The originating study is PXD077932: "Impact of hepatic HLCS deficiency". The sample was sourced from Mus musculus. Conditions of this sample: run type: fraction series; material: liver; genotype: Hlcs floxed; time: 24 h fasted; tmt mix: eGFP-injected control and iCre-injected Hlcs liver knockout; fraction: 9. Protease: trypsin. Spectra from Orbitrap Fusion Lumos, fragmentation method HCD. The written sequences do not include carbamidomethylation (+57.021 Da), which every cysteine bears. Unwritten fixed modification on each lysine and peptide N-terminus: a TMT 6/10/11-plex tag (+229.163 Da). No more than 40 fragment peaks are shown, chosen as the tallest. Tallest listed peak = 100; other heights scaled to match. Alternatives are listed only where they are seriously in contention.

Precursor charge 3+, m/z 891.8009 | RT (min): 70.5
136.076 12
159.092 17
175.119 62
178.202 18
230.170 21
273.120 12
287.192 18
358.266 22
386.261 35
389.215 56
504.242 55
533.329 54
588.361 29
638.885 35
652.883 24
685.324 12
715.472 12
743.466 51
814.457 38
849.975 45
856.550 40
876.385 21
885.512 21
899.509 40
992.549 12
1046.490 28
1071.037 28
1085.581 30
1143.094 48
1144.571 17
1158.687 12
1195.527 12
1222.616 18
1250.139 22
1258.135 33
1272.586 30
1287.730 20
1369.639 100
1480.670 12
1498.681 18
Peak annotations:
- 175.12: y1 +R
- 389.22: y3 +VD
- 504.24: y4 +D
- 876.39: y7 +WAD
- 1046.49: y9 +AV
- 1272.59: y11 +PE
- 1369.64: y12 +P
- 685.32: y12 2+
- 1498.68: y13 +E
- 1071.04: y18 2+
- 1144.57: y19 2+ +F
- 287.19: b1 +G
- 386.26: b2 +V
- 533.33: b3 +F
- 743.47: b5 +PL
- 856.55: b6 +L
- 588.36: b8 2+ +YR
- 652.88: b9 2+ +E
- 814.46: b12 2+ +PPE
- 849.98: b13 2+ +A
- 899.51: b14 2+ +V
- 992.55: b15 2+ +W
- 1085.58: b17 2+ +AD
- 1143.09: b18 2+ +D
- 1250.14: b20 2+ +VD
- 273.12: y2-NH3
- 1480.67: y13-H2O
- 1158.69: b8-NH3
- 1287.73: b9-NH3
- 358.27: a2
- 715.47: a5
- 136.08: Imm-Y
- 159.09: Imm-W
- 230.17: whole tag
Peptide: GVFPLLYREPPEAVWADDVDR
P(correct): 99%
PTMs: only the fixed ones
Elemental formula: C121[13C]4H186N29[15N]O35
Monoisotopic mass: 2672.3801 Da
Matched intensity: 89%
Bond coverage: 15 of 20
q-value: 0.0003
From protein: Pyruvate kinase PKLR (Pklr, P53657)
Protein positions: 511-531
Order taken from the database: P4-L5, Y7-R8, P11-E12, A16-D17, V19-D20